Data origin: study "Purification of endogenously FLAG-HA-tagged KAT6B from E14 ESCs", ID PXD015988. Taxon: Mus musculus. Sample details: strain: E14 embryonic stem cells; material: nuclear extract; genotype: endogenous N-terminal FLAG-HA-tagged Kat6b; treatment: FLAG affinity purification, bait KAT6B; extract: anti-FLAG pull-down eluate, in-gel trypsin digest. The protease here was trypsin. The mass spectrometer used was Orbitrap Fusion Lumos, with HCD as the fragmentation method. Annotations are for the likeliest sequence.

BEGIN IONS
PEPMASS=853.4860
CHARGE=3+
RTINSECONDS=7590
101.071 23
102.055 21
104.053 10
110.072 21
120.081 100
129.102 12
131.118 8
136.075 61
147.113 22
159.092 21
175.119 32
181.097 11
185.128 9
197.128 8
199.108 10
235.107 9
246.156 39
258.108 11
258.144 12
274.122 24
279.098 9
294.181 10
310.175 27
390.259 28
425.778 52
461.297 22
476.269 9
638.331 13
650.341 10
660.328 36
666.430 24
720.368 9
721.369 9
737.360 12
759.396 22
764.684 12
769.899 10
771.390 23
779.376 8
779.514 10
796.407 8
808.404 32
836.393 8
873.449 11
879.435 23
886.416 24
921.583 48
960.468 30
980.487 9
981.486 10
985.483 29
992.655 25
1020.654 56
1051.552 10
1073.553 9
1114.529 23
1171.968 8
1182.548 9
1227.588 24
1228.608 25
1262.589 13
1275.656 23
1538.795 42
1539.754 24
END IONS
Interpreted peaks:
175.119,y1 +R
771.390,y6
886.416,y7 +D
985.483,y8 +V
1114.529,y9 +E
721.369,y12^2 +TLL
1538.795,y13 +P
769.899,y13^2
666.430,b6
779.514,b7 +L
390.259,b7^2
425.778,b8^2 +A
921.583,b9 +A
461.297,b9^2
1020.654,b10 +V
992.655,a10
101.071,Imm-Q
102.055,Imm-E
104.053,Imm-M
110.072,Imm-H
Sequences that fit:
1. RLPSVLLAAVPTLLEVDMSQHLR	near certain
PTMs: none | Calculated mass: 2557.4414 Da | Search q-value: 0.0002 | Protein match: URB2 ribosome biogenesis 2 homolog (S. cerevisiae) (Urb2, E9Q7L1) | Residues: 1109-1131 | Protein's organism: Mus musculus | Measured neutral mass: 2557.436 Da | Order taken from the database: R1-L6, T12-L14, M18-L22